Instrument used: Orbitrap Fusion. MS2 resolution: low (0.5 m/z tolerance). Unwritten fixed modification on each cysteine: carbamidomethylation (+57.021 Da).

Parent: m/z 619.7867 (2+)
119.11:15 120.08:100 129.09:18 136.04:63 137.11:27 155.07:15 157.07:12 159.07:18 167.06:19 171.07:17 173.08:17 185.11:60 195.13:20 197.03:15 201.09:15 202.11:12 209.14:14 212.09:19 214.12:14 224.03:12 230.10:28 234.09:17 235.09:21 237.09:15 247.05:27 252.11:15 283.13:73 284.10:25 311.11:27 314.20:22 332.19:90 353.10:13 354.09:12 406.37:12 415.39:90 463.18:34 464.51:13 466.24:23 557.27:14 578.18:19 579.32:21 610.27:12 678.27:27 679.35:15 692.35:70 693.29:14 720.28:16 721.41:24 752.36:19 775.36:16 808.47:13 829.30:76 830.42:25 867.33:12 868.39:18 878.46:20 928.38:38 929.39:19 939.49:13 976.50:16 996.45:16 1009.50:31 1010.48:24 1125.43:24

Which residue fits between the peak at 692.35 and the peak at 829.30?
Difference 136.95, in line with histidine (H) (residue mass 137.06).

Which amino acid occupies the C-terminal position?
Arginine (R).

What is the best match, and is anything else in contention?
FYVHNDMFR(+10.01)
Est. probability: 99%
Runners-up: none in contention

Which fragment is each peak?
136.04 (immonium Y); 167.06 (y1-H2O); 185.11 (y1); 283.13 (a2); 311.11 (b2); 314.20 (y2-H2O); 332.19 (y2); 415.39 (y6^2); 463.18 (y3); 578.18 (y4); 692.35 (y5); 693.29 (y5 13C); 829.30 (y6); 830.42 (y6 13C); 928.38 (y7); 929.39 (y7 13C)

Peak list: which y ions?
y1, y2, y3, y4, y5, y6 and y7.